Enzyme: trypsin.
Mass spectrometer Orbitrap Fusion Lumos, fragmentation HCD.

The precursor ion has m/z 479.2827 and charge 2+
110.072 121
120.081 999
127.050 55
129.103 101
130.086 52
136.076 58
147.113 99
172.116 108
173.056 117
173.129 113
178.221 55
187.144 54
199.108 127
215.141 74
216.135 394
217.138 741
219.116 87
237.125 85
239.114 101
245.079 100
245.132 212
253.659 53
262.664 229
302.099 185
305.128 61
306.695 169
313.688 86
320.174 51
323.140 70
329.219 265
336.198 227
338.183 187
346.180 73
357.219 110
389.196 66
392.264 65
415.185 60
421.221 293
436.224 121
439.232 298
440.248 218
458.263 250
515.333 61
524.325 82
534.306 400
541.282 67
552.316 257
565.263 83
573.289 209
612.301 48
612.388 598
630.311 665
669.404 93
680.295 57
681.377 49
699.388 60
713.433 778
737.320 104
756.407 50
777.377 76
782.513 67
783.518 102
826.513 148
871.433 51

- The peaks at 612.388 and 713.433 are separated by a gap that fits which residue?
  The interval measures 101.045 and matches threonine (T), residue mass 101.048.

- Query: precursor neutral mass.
  By the relation M = (m/z − 1.00728) × 2, M is 956.551 Da.

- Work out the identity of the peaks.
  515.333 [y4]; 612.388 [y5 +P]; 306.695 [y5^2+]; 713.433 [y6 +T]; 357.219 [y6^2+]; 826.513 [y7 +I]; 245.132 [b2 +MI]; 346.180 [b3 +T]; 217.138 [a2]

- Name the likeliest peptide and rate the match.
  MITPNILR
Certainty: 90%

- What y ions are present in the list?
  y4, y5, y6 and y7.

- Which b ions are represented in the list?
  b2 and b3.